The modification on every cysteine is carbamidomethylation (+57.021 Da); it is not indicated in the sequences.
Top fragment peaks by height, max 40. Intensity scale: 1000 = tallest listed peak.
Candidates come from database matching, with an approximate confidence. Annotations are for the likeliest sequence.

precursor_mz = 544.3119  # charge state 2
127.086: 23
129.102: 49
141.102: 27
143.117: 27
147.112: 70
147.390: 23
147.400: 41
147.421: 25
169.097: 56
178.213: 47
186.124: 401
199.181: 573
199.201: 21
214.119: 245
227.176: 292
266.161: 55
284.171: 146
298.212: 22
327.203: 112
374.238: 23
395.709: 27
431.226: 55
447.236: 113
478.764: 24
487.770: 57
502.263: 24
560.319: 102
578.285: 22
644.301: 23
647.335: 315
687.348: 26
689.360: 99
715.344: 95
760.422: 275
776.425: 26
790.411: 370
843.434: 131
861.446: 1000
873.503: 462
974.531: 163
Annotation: 861.45 y7+, 199.18 a2+, 790.41 y6+, 227.18 b2+, 974.53 y8+, 284.17 y2+, 843.43 y7-H2O+, 447.24 y3+, 560.32 y4+, 689.36 y5+, 147.11 y1+, 487.77 y8++, 431.23 y7++, 266.16 y2-H2O+, 129.10 y1-H2O+, 395.71 y6++, 478.76 y8-H2O++, 298.21 b3+
Candidate sequences:
#1 LLATEIYHK (almost certain)
Mods: none; Chemical formula: C51H82N12O14; Share of listed intensity explained: 59%; Bond coverage: 8 of 8; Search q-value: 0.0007; Neutral mass: 1086.609 Da

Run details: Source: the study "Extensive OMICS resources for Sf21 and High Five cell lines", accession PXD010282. Organisms in this study: Spodoptera frugiperda and Trichoplusia ni. Conditions of this sample: strain: High Five; material: cells; extract: tryptic peptides, high pH reversed-phase prefractionated; method: MaxQuant Andromeda peak list, HCD FTMS. Proteolysis was carried out with trypsin. Peaks come from MaxQuant's processed lists, in which most multiply charged fragments are given as 1+.